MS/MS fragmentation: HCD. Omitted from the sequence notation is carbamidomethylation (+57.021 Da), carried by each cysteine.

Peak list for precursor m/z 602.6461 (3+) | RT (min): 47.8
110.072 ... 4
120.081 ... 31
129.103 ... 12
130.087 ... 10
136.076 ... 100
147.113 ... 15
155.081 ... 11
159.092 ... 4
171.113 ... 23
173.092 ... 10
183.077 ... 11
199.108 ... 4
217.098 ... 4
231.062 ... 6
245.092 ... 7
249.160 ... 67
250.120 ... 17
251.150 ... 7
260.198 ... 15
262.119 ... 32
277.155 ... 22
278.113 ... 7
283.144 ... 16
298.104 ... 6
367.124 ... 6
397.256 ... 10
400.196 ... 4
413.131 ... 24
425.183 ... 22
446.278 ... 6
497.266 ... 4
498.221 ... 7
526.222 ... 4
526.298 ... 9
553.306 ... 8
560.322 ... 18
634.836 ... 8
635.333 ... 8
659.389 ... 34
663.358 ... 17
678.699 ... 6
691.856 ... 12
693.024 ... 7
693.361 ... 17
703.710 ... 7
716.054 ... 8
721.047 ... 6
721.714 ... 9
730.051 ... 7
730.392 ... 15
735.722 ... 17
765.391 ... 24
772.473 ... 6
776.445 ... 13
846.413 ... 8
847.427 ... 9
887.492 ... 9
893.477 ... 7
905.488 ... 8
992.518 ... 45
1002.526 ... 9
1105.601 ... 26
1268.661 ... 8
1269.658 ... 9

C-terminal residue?
Lysine [K].

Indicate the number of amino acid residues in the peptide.
Number of residues: 14.

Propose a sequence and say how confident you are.
IYFNYLSELHEHLK
Estimated confidence: near certain, 99%

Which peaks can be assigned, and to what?
mz,ion
110.072,H immonium
120.081,F immonium
129.103,y1-H2O
130.087,y1-NH3
136.076,Y immonium
147.113,y1
249.160,a2
250.120,NY-CO internal
251.150,LH internal
260.198,y2
262.119,FN internal
277.155,b2
278.113,NY internal
397.256,y3
425.183,YFN internal
526.298,y4
553.306,y9++
634.836,y10++
635.333,y10++ 13C
663.358,y5
691.856,y11++
765.391,y12++
776.445,y6
905.488,y7
992.518,y8
1105.601,y9
1268.661,y10
1269.658,y10 13C

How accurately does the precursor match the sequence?
Error in ppm: +0.9 (calculated m/z 602.6455).

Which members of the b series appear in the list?
b2.

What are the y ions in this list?
y1, y2, y3, y4, y5, y6, y7, y8, y9, y10, y11 and y12.

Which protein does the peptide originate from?
Rho GTPase-activating protein 8 (ARHGAP8, P85298), residues 168 to 181.